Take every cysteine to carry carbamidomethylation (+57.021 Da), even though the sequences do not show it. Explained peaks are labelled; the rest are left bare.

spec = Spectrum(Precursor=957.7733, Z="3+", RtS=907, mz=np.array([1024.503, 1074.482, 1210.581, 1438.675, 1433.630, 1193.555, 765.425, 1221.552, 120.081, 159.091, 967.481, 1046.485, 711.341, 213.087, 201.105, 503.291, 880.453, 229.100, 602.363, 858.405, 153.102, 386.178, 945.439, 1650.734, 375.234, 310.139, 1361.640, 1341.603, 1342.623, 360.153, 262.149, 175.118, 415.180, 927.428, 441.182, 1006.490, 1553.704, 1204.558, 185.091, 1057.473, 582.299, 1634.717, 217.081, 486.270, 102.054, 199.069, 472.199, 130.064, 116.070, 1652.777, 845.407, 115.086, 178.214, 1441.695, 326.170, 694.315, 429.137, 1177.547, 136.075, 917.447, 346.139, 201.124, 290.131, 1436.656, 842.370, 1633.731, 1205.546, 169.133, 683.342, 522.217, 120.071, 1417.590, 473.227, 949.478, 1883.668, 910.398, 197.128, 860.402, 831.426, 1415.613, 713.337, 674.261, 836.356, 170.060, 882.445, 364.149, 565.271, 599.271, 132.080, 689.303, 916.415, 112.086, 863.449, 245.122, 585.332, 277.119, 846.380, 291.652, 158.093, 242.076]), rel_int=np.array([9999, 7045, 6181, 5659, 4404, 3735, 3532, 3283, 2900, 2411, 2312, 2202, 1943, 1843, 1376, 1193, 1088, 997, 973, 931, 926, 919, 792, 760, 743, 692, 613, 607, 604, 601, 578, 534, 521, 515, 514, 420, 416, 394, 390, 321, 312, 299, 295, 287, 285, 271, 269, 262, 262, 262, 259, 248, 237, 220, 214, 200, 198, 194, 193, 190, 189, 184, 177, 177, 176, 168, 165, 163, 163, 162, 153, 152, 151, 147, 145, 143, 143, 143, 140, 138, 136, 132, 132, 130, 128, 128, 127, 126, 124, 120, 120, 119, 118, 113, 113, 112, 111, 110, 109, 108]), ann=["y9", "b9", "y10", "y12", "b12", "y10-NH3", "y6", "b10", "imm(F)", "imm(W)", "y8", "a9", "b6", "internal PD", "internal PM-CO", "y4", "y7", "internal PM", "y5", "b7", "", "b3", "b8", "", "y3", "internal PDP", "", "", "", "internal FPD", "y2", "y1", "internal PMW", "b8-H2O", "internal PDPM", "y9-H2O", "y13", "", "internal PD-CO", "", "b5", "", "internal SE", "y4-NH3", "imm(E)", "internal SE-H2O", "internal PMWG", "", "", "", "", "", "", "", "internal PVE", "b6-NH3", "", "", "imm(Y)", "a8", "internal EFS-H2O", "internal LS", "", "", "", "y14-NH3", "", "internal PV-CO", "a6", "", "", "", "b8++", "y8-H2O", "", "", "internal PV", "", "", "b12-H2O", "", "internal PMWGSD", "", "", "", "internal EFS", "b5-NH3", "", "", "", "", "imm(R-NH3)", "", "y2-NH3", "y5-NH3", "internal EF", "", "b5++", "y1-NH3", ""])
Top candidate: NDRPVEFSEFPDPMWGSDYVQLSR
Confidence: 99%
Next best: -
Modifications: none; Elemental formula: C128H183N33O41S; Bonds covered: 19 of 23; Order not fixed by the main ion series: N1-R3, P4-V5, P13-M14

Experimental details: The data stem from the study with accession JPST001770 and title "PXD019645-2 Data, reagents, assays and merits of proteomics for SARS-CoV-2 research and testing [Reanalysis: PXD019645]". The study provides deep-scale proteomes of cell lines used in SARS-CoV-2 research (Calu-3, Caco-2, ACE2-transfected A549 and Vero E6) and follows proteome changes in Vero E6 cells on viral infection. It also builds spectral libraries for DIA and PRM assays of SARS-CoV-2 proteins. The peptides come from proteins digested with trypsin. Source instrument: Orbitrap Fusion Lumos.